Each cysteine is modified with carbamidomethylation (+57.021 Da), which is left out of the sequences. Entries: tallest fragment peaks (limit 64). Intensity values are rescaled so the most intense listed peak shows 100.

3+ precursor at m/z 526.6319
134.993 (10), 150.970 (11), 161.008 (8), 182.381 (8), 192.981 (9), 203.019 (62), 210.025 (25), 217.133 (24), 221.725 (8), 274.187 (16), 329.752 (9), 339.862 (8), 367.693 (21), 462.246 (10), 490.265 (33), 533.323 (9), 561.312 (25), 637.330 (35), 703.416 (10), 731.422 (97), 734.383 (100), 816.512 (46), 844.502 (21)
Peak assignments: y2 (274.187), y6^2+ (367.693), b4 (462.246), y4 (490.265), b5 (561.312), y5 (637.330), b7 (731.422), y6 (734.383), a8 (816.512), b8 (844.502)
Hits:
* RASFVLGIPFSEVR (secure, 99%)
Modified residues: none
Molecular formula: C73H116N20O19
Calculated mass: 1576.8726 Da
Error: +0.8 ppm
Intensity explained: 67%
Bonds covered: 7 of 13
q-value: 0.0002
Neutral mass: 1576.874 Da
Order not shown by the fragments: R1-F4, L6-G7, S11-E12, V13-R14

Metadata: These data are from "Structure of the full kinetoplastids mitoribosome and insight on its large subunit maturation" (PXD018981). Species listed for the study: Leishmania tarentolae and Trypanosoma cruzi cruzi. Enzymatic digestion was performed using trypsin. The measurements were made on Q Exactive.